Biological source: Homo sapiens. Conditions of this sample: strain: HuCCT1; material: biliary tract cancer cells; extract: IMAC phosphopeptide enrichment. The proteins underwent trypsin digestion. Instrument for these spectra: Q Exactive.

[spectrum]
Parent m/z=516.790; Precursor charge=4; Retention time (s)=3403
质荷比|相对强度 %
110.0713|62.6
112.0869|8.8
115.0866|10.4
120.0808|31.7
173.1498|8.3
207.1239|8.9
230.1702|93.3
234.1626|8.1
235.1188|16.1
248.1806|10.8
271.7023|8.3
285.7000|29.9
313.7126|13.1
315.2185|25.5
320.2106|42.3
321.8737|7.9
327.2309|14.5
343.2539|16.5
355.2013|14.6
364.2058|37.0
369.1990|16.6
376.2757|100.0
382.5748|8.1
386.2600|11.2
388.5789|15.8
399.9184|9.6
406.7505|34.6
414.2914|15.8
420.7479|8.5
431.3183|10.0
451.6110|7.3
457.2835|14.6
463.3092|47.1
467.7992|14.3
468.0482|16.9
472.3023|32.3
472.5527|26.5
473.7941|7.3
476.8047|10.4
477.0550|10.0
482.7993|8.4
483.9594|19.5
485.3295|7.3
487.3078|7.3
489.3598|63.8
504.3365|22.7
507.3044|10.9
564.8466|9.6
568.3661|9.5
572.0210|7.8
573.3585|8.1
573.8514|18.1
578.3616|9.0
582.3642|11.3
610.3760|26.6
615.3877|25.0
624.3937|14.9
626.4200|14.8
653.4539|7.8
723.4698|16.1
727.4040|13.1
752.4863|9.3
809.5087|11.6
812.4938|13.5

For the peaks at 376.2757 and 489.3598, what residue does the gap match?
Taking the difference yields 113.0841, in agreement with leucine or isoleucine (L/I), residue mass 113.0841.

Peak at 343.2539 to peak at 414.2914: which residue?
Observed difference: 71.0375. Matching residue: alanine (A). Residue mass: 71.0371.

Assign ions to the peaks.
110.0713 immonium H; 112.0869 immonium R-NH3; 230.1702 whole tag; 285.7000 b3++; 313.7126 y3++; 320.2106 b4-H3PO4++; 343.2539 b1+; 369.1990 b4++; 376.2757 y1+; 414.2914 b2+; 489.3598 y2+; 615.3877 y9-H3PO4++; 626.4200 y3+; 723.4698 y4+

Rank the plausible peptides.
[TMT6plex]-LARS[Phospho]PARIS[Phospho]PHIK[TMT6plex]
P(correct): 99%